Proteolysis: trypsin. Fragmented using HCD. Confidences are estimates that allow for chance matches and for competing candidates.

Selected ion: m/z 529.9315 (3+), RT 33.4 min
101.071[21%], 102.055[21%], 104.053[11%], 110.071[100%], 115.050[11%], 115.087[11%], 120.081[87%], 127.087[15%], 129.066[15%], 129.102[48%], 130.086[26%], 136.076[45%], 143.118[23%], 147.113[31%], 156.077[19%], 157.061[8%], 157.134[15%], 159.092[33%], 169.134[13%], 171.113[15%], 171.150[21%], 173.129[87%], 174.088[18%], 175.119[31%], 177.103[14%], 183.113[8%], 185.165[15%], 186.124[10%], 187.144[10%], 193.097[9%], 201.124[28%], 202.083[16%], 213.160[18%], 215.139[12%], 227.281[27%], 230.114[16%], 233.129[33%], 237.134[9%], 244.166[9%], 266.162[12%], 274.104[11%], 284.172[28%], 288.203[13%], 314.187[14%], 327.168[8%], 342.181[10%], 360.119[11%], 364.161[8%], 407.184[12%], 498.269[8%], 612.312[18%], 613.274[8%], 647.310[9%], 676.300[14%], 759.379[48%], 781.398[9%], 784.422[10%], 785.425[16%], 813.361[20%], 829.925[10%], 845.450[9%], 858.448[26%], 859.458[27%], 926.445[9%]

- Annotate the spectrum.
  y1+ +K 147.113, y2+ +H 284.172, y4+ +DV 498.269, y5+ +N 612.312, y6+ +F 759.379, y7+ +V 858.448, b2+ +NS 202.083, y1-H2O+ 129.102, y1-NH3+ 130.086, y2-H2O+ 266.162, a2+ 174.088, int. SEG 274.104, imm(Q) 101.071, imm(E) 102.055, imm(H) 110.071, imm(F) 120.081, y7+ isotope 859.458

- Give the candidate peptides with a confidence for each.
  NSEGLTQVFNDVHK
Certainty: very strong
Alternative assignments: n/a

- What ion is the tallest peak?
  The ion at m/z 110.071 is imm(H), corresponding to the immonium ion of histidine.

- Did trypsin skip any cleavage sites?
  No.

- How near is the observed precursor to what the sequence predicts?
  Calculated m/z: 529.9302; error: +2.4 ppm.

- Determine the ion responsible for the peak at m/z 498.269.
  mz=498.269; ion=y4+; description=the last 4 residues (DVHK), charge 1+